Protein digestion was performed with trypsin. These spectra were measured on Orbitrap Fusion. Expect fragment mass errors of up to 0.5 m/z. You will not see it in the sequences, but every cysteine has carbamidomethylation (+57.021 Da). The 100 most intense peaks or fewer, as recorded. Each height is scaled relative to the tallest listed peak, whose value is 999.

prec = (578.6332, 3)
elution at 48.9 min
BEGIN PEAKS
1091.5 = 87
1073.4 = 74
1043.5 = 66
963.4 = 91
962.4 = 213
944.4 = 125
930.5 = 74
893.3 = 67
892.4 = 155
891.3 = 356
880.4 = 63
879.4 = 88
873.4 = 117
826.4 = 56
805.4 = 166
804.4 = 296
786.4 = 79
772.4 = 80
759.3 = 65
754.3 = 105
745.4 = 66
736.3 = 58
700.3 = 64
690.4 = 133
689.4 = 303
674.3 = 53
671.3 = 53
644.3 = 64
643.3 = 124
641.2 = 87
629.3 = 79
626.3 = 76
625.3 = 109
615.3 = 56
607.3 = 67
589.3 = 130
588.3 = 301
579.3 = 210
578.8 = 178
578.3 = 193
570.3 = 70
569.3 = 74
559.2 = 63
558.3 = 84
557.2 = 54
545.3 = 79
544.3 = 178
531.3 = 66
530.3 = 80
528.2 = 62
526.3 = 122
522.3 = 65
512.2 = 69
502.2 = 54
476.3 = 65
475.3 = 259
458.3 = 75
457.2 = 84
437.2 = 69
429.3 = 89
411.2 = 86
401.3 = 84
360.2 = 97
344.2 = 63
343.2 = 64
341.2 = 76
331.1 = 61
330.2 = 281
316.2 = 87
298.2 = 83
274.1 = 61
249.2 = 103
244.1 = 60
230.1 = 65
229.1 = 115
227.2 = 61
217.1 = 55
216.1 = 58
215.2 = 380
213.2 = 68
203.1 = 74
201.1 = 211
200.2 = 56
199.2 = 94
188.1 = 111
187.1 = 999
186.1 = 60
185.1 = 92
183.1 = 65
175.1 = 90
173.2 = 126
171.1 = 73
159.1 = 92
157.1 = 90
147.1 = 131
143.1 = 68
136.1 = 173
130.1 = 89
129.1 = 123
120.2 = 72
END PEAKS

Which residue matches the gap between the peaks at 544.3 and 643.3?
The two peaks differ by 99.0; this matches valine (V), residue mass 99.1.

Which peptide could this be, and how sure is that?
TITLDVEASDTIDNVK
How sure: 0.99

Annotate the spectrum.
129.1 = y1-H2O, 147.1 = y1, 187.1 = a2, 215.2 = b2, 229.1 = y2-NH3, 298.2 = b3-H2O, 316.2 = b3, 343.2 = y3-NH3, 360.2 = y3, 401.3 = a4, 411.2 = b4-H2O, 429.3 = b4, 475.3 = y4, 476.3 = y4 M+1, 526.3 = b5-H2O, 544.3 = b5, 545.3 = b5 M+1, 588.3 = y5, 589.3 = y5 M+1, 625.3 = b6-H2O, 643.3 = b6, 671.3 = y6-H2O, 689.4 = y6, 690.4 = y6 M+1, 754.3 = b7-H2O, 772.4 = b7, 786.4 = y7-H2O, 804.4 = y7, 805.4 = y7 M+1, 873.4 = y8-H2O, 891.3 = y8, 892.4 = y8 M+1, 930.5 = b9, 944.4 = y9-H2O, 962.4 = y9, 963.4 = y9 M+1, 1091.5 = y10

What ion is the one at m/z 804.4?
The peak at m/z 804.4 is y7: the last 7 residues (DTIDNVK), charge 1+.

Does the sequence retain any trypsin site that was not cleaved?
None were missed.